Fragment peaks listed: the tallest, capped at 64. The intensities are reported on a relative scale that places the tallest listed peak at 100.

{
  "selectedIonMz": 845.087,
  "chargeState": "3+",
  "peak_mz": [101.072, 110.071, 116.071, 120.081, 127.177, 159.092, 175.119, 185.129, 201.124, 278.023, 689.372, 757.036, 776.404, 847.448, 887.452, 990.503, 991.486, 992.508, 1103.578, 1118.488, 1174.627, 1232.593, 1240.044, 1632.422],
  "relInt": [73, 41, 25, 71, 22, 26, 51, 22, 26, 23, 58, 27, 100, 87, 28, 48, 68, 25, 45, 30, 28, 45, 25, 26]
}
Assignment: GGTEVHFGEFGIQALE[+14.0157]ASWITNR, 0.40 / anything else, 0.60
Neutral mass: 2532.239 Da
Peaks accounted for:
* 101.072 = Imm-Q
* 110.071 = Imm-H
* 120.081 = Imm-F
* 159.092 = Imm-W
* 175.119 = y1
* 185.129 = internal AL
* 689.372 = y5
* 776.404 = y6
* 847.448 = y7
* 990.503 = y8
* 1103.578 = y9
* 1118.488 = b11
* 1174.627 = y10

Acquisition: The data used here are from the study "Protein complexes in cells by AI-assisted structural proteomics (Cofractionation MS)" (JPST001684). The origin of the sample is Bacillus subtilis subsp. subtilis str. 168. The sample: strain: 168. Proteins were subjected to digestion with trypsin. Measurements were performed with Q Exactive as the instrument.